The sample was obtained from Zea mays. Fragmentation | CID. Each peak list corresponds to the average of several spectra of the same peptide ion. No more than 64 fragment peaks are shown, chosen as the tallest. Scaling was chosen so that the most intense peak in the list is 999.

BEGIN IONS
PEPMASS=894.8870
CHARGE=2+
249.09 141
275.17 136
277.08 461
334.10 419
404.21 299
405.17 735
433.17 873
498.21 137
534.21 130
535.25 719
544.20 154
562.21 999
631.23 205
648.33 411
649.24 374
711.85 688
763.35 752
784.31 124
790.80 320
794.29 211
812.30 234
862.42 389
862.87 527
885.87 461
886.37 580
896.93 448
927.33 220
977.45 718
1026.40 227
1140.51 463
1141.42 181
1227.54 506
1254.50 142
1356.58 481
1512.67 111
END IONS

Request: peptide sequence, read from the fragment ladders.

The neutral mass is 1787.759 Da for the 2+ precursor at m/z 894.8870.

With water plus a proton (19.018) as the starting point, the y ladder from the C-terminus reads:
y2 275.17: +256.15 = a gap (could be K + Q, in either order)
y3 404.21: +129.04 = E
y4 535.25: +131.04 = M
y5 648.33: +113.08 = L/I
y6 763.35: +115.02 = D
y7 862.42: +99.07 = V
y8 977.45: +115.03 = D
y9 1140.51: +163.06 = Y
y10 1227.54: +87.03 = S
y11 1356.58: +129.04 = E
y ion 1512.67: +156.09 = a gap (could be R, or G + V, in either order)
Delta (MH+ - last y): 276.10 = a gap (could be E + F, or E + M(+15.99), in either order)

b-ion series, N-terminus onward, starting at 1.007 (a proton):
b2 277.08: +276.07 = a gap (could be E + M(+15.99), in either order)
b3 334.10: +57.02 = G
b4 433.17: +99.07 = V
b5 562.21: +129.04 = E
b6 649.24: +87.03 = S
b7 812.30: +163.06 = Y
b8 927.33: +115.03 = D
b9 1026.40: +99.07 = V
b10 1141.42: +115.02 = D
b11 1254.50: +113.08 = L/I

Together the steps give (276.07 Da)GVESYDVDLME(256.15 Da), with each open stretch written as its mass. L = Leu or Ile.

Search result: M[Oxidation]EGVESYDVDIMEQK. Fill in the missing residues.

276.07 = M[Oxidation]E (calculated 276.078)
256.15 = QK (calculated 256.154)
The peptide's calculated mass is 1787.759 Da.

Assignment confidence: 0.99
Marked peaks:
275.17  y2
404.21  y3
535.25  y4
648.33  y5
763.35  y6
862.42  y7
977.45  y8
1140.51  y9
1227.54  y10
1356.58  y11
1512.67  y13
277.08  b2
334.10  b3
433.17  b4
562.21  b5
649.24  b6
812.30  b7
927.33  b8
1026.40  b9
1141.42  b10
1254.50  b11
498.21  b5-64
544.20  b5-18
631.23  b6-18
794.29  b7-18
249.09  a2
405.17  a4
534.21  a5
784.31  a7
862.87  precursor-64^2
885.87  precursor-18^2
886.37  precursor-17^2